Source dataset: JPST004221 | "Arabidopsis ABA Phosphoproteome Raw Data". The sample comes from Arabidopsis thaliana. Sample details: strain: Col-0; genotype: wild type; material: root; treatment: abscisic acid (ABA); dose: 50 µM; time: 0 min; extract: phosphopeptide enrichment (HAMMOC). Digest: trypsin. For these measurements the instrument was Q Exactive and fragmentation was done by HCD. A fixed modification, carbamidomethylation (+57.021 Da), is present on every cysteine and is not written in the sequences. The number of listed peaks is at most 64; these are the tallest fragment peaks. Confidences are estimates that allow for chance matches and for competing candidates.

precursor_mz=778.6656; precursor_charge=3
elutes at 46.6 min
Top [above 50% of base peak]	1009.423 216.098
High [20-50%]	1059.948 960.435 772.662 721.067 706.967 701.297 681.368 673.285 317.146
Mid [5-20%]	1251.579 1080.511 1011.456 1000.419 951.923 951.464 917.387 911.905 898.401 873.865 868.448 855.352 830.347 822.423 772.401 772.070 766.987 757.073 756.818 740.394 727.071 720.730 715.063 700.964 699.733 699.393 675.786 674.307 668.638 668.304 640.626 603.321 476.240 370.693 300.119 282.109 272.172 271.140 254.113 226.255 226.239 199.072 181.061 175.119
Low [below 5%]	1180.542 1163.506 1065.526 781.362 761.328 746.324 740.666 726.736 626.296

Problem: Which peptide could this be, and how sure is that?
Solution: SQTPSSSFYADNT(+79.97)QHGNSGLR
Confidence: confident

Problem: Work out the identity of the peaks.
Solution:
* 175.119 = y1
* 199.072 = b2-NH3
* 216.098 = b2
* 300.119 = b3-NH3
* 317.146 = b3
* 370.693 = y7(2+)
* 476.240 = y9-H3PO4(2+)
* 603.321 = y6
* 626.296 = y12-H3PO4(2+)
* 673.285 = y18(3+)
* 706.967 = y19(3+)
* 756.818 = y13(2+)
* 772.662 = precursor-H2O(3+)
* 781.362 = y14-H3PO4(2+)
* 830.347 = y14(2+)
* 873.865 = y15(2+)
* 911.905 = y17-H3PO4(2+)
* 917.387 = y16(2+)
* 960.435 = y18-H3PO4(2+)
* 1000.419 = y18-H2O(2+)
* 1009.423 = y18(2+)
* 1059.948 = y19(2+)
* 1065.526 = y10-H3PO4
* 1163.506 = y10
* 1180.542 = y11-H3PO4
* 1251.579 = y12-H3PO4